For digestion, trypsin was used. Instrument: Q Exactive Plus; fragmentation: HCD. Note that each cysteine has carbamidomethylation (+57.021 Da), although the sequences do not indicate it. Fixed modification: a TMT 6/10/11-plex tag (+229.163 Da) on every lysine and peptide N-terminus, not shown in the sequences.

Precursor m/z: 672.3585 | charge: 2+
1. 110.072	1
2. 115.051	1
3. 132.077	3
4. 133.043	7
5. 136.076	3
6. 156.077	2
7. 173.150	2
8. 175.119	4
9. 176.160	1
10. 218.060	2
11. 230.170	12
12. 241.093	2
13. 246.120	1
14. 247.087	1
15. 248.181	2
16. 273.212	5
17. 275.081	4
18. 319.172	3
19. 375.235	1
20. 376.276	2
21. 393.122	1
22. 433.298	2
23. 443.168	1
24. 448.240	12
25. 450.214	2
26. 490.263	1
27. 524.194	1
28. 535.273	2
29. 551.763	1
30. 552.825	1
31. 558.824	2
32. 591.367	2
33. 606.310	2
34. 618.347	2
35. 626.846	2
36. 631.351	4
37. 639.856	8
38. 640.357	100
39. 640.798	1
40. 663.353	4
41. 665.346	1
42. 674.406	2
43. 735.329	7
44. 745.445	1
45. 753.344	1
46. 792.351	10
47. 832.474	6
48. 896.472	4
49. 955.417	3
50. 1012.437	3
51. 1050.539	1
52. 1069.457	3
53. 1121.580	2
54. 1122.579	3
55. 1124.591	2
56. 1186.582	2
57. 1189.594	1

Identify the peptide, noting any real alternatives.
W[+31.9898]SAM[+15.9949]GTGK, probability 90%

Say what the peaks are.
whole tag 230.170 | y1 376.276 | y2 433.298 | b1 448.240 | b2 535.273 | y4 591.367 | b3 606.310 | precursor-CH4SO++ 640.357 | precursor-H2O++ 663.353 | y5-CH4SO 674.406 | b4-H2O 735.329 | y6-CH4SO 745.445 | b4 753.344 | b5-H2O 792.351 | y7-CH4SO 832.474 | y7 896.472

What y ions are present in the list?
y1, y2, y4 and y7.